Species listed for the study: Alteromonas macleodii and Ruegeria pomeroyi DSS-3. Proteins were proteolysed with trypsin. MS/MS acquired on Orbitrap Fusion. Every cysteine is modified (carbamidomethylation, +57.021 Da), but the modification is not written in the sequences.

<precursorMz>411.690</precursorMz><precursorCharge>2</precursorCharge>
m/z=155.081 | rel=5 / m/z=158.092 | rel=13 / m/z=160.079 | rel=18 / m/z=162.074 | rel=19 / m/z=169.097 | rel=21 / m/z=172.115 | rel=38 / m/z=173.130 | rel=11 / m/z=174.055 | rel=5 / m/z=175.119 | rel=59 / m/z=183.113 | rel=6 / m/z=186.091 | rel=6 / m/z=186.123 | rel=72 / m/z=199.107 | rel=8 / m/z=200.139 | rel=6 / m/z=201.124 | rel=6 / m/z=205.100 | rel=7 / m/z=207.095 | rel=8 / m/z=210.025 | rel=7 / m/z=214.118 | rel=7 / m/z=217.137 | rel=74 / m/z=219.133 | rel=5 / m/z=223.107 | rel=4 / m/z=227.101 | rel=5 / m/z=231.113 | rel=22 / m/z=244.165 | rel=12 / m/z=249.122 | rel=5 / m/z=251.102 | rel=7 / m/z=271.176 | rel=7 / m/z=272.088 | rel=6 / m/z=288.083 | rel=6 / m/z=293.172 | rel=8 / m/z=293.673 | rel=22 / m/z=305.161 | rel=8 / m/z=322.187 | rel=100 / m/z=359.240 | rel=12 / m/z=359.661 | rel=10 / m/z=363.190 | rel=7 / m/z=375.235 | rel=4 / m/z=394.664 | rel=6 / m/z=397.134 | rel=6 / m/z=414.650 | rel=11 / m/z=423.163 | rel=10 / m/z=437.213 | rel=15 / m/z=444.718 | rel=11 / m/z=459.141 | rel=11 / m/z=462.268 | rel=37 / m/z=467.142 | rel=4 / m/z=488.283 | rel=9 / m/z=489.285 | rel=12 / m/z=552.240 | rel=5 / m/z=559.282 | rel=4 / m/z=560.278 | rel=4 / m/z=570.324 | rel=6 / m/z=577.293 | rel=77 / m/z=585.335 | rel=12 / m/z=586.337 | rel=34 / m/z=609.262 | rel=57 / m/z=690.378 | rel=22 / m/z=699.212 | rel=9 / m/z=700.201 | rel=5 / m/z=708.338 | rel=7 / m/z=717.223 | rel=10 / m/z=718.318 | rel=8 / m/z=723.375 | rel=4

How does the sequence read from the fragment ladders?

The precursor ion at m/z 411.690 carries charge 2+, so its neutral mass is 821.365 Da.

y-ion ladder, read starting at the C-terminus, from H2O plus a proton (19.018):
y1 175.119: +156.101 = R
y2 322.187: +147.068 = F
y3 437.213: +115.026 = D
y4 552.240: +115.027 = D
y5 609.262: +57.022 = G
Mass difference, last y ion to MH+: 213.11 = maybe G + R, or N + V; order not shown

Putting the steps together: {213.11}GDDFR. This is not a full sequence.

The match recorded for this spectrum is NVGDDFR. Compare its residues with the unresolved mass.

- NV: calculated 213.111, observed 213.11
Total: 821.367 Da calculated, 821.365 Da from the precursor.

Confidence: 99%
Peak assignments: y2 = 322.187 | a2 = 186.123 | y1 = 175.119 | y5 = 609.262 | y3 = 437.213 | y1-NH3 = 158.092 | y2-NH3 = 305.161 | b2 = 214.118 | GDD internal = 288.083 | y4 = 552.240
Probable second peptide in the scan: MIDSSIR/2 at m/z 411.21, with y3 = 375.235 | y4 = 462.268 | y5 = 577.293 | y6 = 690.378